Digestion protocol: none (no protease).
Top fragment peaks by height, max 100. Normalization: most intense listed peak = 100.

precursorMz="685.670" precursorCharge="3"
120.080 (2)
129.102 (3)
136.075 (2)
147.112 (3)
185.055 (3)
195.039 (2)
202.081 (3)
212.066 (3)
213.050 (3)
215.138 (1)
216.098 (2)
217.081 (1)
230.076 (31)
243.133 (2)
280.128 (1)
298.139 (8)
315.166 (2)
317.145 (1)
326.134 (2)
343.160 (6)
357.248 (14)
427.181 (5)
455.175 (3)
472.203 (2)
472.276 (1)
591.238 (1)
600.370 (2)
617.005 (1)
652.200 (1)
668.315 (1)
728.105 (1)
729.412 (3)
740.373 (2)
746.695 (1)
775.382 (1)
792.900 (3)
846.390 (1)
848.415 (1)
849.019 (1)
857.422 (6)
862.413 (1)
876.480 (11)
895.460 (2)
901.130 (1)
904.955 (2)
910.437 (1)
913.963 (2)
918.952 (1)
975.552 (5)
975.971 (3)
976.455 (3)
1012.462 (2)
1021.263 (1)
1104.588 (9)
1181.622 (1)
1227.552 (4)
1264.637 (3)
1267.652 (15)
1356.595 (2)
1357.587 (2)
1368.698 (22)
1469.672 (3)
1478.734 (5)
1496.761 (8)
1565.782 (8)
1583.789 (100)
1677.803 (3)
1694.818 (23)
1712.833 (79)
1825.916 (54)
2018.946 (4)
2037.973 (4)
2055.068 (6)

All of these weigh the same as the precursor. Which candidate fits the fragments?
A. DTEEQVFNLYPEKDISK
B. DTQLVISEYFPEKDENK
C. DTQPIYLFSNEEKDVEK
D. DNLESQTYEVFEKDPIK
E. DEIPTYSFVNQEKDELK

D fits best.

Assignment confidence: 0.99
Peak assignments:
- 120.080: imm. F
- 129.102: y1-H2O+
- 136.075: imm. Y
- 147.112: y1+
- 202.081: a2+
- 212.066: b2-H2O+
- 213.050: b2-NH3+
- 215.138: internal LE-CO
- 216.098: internal SQ
- 217.081: internal ES
- 230.076: b2+
- 243.133: internal LE
- 315.166: a3+
- 317.145: internal SQT
- 326.134: b3-NH3+
- 343.160: b3+
- 357.248: y3+
- 455.175: b4-NH3+
- 472.203: b4+
- 472.276: y4+
- 600.370: y5+
- 729.412: y6+
- 740.373: y12-NH3++
- 848.415: y14-NH3++
- 876.480: y7+
- 904.955: y15-NH3++
- 975.552: y8+
- 1104.588: y9+
- 1267.652: y10+
- 1368.698: y11+
- 1496.761: y12+
- 1565.782: y13-H2O+
- 1583.789: y13+
- 1694.818: y14-H2O+
- 1712.833: y14+
- 1825.916: y15+